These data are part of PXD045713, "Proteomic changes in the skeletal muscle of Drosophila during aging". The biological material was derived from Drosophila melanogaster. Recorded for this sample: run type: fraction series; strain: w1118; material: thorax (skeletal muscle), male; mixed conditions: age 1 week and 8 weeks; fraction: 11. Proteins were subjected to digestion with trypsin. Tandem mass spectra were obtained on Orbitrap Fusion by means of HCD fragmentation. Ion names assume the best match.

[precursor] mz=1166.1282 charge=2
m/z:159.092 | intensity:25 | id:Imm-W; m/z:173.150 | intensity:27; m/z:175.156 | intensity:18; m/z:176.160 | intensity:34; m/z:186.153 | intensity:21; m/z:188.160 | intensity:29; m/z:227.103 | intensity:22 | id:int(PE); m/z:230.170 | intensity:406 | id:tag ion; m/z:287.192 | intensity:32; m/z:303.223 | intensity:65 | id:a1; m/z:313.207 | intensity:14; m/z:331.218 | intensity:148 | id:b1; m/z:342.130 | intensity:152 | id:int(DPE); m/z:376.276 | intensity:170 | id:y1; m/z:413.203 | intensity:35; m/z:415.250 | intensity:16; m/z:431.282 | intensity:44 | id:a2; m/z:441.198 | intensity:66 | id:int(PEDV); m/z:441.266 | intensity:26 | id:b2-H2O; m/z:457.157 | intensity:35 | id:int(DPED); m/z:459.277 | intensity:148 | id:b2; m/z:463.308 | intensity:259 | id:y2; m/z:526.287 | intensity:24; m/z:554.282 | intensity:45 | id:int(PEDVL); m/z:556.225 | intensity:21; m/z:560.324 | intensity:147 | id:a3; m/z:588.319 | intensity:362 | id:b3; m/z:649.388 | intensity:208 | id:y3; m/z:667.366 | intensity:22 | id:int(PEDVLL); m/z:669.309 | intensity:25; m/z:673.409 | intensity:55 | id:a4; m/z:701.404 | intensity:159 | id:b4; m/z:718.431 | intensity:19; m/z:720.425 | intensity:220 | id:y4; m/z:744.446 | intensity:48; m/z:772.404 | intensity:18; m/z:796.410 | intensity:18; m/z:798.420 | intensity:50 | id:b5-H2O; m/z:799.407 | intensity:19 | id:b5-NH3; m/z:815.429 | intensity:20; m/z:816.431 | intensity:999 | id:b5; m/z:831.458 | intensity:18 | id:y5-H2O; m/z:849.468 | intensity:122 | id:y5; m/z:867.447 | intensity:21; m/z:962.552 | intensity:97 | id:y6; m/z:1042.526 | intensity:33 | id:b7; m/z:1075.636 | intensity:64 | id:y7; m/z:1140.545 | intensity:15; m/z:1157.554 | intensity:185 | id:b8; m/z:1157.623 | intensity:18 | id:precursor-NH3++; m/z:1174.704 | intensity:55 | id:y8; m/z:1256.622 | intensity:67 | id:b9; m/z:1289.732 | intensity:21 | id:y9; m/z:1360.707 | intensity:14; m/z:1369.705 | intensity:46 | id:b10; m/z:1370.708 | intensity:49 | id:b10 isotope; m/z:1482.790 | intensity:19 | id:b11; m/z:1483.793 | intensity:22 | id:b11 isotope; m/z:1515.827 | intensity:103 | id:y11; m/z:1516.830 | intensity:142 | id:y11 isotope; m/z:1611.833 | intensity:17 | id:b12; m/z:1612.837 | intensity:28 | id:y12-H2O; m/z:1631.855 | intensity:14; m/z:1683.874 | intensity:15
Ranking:
#1 (tmt)-TQELDPEDVLLEAWSK(tmt) [confident]
PTMs: a TMT 6/10/11-plex tag on the N-terminus and a TMT 6/10/11-plex tag on K16
Calculated mass: 2330.2411 Da
Backbone bonds with an ion: 14 of 15
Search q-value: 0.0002
Measured neutral mass: 2330.242 Da